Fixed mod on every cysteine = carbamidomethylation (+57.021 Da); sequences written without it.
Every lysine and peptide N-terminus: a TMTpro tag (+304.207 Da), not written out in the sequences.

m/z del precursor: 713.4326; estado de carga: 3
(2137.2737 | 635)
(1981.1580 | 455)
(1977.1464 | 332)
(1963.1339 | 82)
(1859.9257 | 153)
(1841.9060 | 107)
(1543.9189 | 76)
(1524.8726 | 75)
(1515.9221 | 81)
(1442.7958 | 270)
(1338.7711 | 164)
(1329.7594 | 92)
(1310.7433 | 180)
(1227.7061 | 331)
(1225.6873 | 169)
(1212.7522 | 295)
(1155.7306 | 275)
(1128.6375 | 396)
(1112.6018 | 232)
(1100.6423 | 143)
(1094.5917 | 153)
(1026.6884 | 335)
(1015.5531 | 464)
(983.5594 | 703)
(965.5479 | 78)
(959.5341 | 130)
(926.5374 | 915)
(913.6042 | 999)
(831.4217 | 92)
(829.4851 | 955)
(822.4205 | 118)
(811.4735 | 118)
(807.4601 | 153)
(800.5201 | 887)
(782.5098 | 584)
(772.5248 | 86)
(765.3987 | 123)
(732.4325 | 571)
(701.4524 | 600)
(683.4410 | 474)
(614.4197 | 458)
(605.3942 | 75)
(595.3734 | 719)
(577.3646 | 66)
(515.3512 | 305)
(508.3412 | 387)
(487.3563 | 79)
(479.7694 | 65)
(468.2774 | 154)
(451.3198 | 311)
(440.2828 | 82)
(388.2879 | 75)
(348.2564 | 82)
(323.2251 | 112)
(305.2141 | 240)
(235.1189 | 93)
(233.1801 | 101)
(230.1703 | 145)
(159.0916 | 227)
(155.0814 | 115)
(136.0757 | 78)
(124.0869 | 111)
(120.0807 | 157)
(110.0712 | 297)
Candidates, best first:
#1 PLVSVLLEGPPHSGK: firm
PTMs: only the fixed ones
Source protein: Vesicle-fusing ATPase (Nsf, Q9QUL6)
Protein positions: 535-549
Taxon: Rattus norvegicus
Peptide ends: one end was not made by the enzyme
Residues the ladder does not order: P1-L2
Fragment annotation: 451.3198 = y_1 +K, 508.3412 = y_2 +G, 595.3734 = y_3 +S, 732.4325 = y_4 +H, 829.4851 = y_5 +P, 926.5374 = y_6 +P, 983.5594 = y_7 +G, 1112.6018 = y_8 +E, 1225.6873 = y_9 +L, 1338.7711 = y_10 +L, 1524.8726 = y_12 +SV, 515.3512 = b_2 +PL, 614.4197 = b_3 +V, 701.4524 = b_4 +S, 800.5201 = b_5 +V, 913.6042 = b_6 +L, 1026.6884 = b_7 +L, 1155.7306 = b_8 +E, 1212.7522 = b_9 +G, 1543.9189 = b_12 +PPH, 577.3646 = y_3-H2O, 811.4735 = y_5-H2O, 965.5479 = y_7-H2O, 1094.5917 = y_8-H2O, 683.4410 = b_4-H2O, 782.5098 = b_5-H2O, 487.3563 = a_2, 772.5248 = a_5, 1515.9221 = a_12, 155.0814 = GP internal, 235.1189 = PH internal, 110.0712 = imm H, 305.2141 = tag ion

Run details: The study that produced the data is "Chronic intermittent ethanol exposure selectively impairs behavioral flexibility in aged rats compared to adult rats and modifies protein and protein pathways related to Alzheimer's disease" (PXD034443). The sample derives from Rattus norvegicus. The sample was digested using trypsin. Acquired on Q Exactive HF.